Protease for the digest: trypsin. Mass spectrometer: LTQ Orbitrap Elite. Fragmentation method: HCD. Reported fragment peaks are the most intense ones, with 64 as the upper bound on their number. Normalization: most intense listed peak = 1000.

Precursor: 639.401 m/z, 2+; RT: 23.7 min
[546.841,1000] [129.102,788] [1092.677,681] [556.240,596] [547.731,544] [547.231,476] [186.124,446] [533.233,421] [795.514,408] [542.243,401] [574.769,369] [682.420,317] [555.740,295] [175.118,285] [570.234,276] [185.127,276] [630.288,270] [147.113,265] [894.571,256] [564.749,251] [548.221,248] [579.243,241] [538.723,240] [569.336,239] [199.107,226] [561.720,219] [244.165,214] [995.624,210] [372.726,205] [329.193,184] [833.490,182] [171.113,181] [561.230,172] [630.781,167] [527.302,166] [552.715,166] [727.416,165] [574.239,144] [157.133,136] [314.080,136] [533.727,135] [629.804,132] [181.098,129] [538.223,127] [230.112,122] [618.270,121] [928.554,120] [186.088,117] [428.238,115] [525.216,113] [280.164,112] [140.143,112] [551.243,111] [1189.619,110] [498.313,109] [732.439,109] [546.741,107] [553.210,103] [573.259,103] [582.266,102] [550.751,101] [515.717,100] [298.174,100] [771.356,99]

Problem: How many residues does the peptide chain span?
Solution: 12 residues in total.

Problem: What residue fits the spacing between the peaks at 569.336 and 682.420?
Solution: The residue mass of leucine or isoleucine (L/I) is 113.084, which matches the gap of 113.084.

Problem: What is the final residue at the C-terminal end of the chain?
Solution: K = lysine.

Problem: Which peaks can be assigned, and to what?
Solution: y1 (147.11); y5 (569.34); y6 (682.42); y7 (795.51); y8 (894.57); y9 (995.62); y9^2 (498.31); y10 (1092.68); y10^2 (546.84); b2 (186.12); y1-H2O (129.10); int(PTV-H2O) (280.16); int(PTV) (298.17)

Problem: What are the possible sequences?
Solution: GKPTVILAHTIK, probability 0.99

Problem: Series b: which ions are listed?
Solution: b2.

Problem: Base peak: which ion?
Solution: m/z 546.841 is due to y10^2, that is, the last 10 residues (PTVILAHTIK), charge 2+.

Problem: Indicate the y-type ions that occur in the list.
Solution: y1, y5, y6, y7, y8, y9 and y10.

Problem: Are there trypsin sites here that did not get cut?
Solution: No site was missed.